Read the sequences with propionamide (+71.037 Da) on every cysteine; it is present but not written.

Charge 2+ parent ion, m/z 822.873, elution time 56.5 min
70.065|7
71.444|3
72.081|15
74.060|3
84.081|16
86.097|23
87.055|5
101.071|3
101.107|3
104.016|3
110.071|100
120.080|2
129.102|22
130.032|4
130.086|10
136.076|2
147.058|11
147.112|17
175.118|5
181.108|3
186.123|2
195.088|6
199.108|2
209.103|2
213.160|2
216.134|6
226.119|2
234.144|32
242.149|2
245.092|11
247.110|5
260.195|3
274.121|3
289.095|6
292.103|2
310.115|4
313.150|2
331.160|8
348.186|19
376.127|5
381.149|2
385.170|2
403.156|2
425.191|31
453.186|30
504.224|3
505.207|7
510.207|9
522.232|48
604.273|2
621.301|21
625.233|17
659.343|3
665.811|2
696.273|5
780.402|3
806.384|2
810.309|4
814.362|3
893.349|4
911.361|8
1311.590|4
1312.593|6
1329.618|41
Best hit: FN(-nh3)AHGDANTIVCNSK - 75%
Neutral mass: 1643.731 Da
Fragment ions:
mz,ion
147.112,y1
234.144,y2
348.186,y3
522.232,y4
621.301,y5
1329.618,y12
245.092,b2
453.186,b4
510.207,b5
625.233,b6
696.273,b7
810.309,b8
911.361,b9
129.102,y1-H2O
130.086,y1-NH3
216.134,y2-H2O
331.160,y3-NH3
504.224,y4-H2O
505.207,y4-NH3
604.273,y5-NH3
1312.593,y12-NH3
893.349,b9-H2O
425.191,a4
814.362,prec-NH3²⁺
181.108,internal-AH-CO
195.088,internal-HG
209.103,internal-AH
213.160,internal-IV
274.121,internal-VC
289.095,internal-CN
310.115,internal-HGD
376.127,internal-CNS
381.149,internal-AHGD
72.081,imm(V)
74.060,imm(T)
84.081,imm(K-NH3)
86.097,imm(L/I)
87.055,imm(N)
101.107,imm(K)
110.071,imm(H)
120.080,imm(F)

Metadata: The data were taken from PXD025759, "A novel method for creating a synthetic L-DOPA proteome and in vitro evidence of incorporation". Species of origin: Homo sapiens. The sample: strain: SH-SY5Y; material: cell lysate tryptic digest (pooled, untreated cells); treatment: none (unconverted control digest); dose: none. Digestion enzyme: trypsin. These spectra were measured on Q Exactive.